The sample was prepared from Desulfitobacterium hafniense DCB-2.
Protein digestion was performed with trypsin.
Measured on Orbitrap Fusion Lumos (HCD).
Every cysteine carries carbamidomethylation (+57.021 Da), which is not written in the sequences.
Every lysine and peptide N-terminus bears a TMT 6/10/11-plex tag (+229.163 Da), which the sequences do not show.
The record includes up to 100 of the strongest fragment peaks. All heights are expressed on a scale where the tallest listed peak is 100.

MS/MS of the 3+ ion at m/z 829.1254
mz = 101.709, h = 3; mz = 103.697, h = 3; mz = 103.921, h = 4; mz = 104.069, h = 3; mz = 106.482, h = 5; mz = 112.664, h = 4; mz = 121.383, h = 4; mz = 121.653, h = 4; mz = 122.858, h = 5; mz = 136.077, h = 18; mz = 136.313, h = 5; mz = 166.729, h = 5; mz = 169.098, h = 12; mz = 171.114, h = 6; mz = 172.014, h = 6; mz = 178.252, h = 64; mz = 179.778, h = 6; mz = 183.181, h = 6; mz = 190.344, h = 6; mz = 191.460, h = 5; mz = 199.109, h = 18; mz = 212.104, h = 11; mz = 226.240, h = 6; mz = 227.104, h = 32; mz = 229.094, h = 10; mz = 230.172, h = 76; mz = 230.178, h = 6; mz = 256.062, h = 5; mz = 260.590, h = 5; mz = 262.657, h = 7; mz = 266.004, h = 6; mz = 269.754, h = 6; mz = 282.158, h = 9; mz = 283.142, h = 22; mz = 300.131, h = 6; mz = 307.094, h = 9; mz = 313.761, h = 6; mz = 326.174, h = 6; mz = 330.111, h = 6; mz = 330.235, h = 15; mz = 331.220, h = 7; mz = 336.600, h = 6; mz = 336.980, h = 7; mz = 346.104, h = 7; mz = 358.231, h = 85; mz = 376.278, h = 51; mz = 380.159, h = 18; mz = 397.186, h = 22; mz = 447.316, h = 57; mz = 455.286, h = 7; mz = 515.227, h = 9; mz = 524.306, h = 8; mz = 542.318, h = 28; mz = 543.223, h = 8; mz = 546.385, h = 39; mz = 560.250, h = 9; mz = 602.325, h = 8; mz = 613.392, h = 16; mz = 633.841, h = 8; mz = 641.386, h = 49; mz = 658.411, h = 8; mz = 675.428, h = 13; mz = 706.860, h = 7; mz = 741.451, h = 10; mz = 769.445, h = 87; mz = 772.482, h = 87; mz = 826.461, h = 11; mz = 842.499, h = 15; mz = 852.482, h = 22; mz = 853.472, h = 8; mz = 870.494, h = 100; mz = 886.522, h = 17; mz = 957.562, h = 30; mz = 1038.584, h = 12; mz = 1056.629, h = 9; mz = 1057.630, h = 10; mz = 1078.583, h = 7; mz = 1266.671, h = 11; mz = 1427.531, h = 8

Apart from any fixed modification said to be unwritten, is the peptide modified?
No.

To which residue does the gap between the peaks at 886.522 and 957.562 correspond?
That is a gap of 71.040, so it matches alanine (A) (residue mass 71.037).

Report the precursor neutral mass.
2484.354 Da, obtained as 3 × (m/z − 1.00728).

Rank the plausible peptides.
QPSVQTPANNYVANPEVAK - confident

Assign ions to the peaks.
136.077 -> imm. Y, 169.098 -> int. PA, 171.114 -> int. VA, 199.109 -> int. TP, 212.104 -> int. NP, 227.104 -> int. PE, 229.094 -> int. NN, 230.172 -> cleaved tag, 283.142 -> int. PAN, 300.131 -> int. ANN, 326.174 -> int. PEV, 330.235 -> a1, 358.231 -> b1, 376.278 -> y1, 397.186 -> int. PANN, 447.316 -> y2, 455.286 -> b2, 524.306 -> b3-H2O, 542.318 -> b3, 546.385 -> y3, 560.250 -> int. PANNY, 613.392 -> a4, 641.386 -> b4, 675.428 -> y4, 741.451 -> a5, 769.445 -> b5, 772.482 -> y5, 842.499 -> a6, 852.482 -> b6-H2O, 853.472 -> b6-NH3, 870.494 -> b6, 886.522 -> y6, 957.562 -> y7, 1038.584 -> b8, 1056.629 -> y8, 1057.630 -> y8 iso1, 1266.671 -> b10